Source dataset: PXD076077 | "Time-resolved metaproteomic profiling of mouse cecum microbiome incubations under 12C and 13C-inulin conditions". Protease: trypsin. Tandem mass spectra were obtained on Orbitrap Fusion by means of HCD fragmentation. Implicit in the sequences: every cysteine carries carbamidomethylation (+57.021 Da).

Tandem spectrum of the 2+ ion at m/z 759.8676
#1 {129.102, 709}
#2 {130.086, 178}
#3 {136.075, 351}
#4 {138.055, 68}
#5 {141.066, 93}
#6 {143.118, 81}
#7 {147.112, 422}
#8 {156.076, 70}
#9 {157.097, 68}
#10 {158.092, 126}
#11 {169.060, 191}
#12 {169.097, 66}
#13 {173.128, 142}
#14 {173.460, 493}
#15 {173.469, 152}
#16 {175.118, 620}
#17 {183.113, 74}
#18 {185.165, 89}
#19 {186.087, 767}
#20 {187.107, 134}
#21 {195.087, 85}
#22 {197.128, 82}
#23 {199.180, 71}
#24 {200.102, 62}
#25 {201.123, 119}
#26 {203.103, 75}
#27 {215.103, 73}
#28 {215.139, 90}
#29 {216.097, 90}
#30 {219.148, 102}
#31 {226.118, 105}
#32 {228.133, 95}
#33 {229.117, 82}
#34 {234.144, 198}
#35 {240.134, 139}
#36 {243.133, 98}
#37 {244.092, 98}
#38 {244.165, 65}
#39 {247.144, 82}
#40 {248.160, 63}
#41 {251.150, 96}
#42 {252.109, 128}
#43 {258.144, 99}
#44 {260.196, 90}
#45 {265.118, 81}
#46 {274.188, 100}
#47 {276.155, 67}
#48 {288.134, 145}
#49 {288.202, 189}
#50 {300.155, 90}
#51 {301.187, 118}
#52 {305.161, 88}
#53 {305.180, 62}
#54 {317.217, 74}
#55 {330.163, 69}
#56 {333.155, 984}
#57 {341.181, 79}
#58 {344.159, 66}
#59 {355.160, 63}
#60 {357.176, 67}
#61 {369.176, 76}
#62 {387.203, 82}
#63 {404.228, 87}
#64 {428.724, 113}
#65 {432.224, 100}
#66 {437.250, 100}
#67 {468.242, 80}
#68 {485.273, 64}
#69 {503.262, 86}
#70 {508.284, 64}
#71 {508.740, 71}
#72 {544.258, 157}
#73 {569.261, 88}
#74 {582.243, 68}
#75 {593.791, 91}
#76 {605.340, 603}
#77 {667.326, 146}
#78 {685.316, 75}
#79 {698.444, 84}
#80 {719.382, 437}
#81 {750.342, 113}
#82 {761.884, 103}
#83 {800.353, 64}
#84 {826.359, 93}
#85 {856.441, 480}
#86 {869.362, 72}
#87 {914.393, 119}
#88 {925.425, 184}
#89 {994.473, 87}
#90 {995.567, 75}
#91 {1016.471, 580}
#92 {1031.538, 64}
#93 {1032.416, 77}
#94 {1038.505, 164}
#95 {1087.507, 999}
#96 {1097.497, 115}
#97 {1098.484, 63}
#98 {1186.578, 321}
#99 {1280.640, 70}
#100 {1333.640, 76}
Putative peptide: ANFVACHNPAYVR, 99%
Formula: C67H99N21O18S; Theoretical neutral mass: 1517.7198 Da; Precursor mass error: +0.6 ppm; Intensity explained: 52%; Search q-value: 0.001; Specificity: one end was not made by the enzyme; Stretches of unproven order: A1-N2
Peak assignments: 175.118: y1, 274.188: y2, 437.250: y3, 508.284: y4, 605.340: y5, 719.382: y6, 856.441: y7, 428.724: y7++, 1016.471: y8, 508.740: y8++, 1087.507: y9, 544.258: y9++, 1186.578: y10, 593.791: y10++, 1333.640: y11, 667.326: y11++, 186.087: b2, 333.155: b3, 432.224: b4, 503.262: b5, 800.353: b7, 914.393: b8, 169.060: b2-NH3, 158.092: a2, 305.161: a3, 404.228: a4, 169.097: internal PA, 219.148: internal FV-CO, 247.144: internal FV, 252.109: internal HN, 136.075: Imm-Y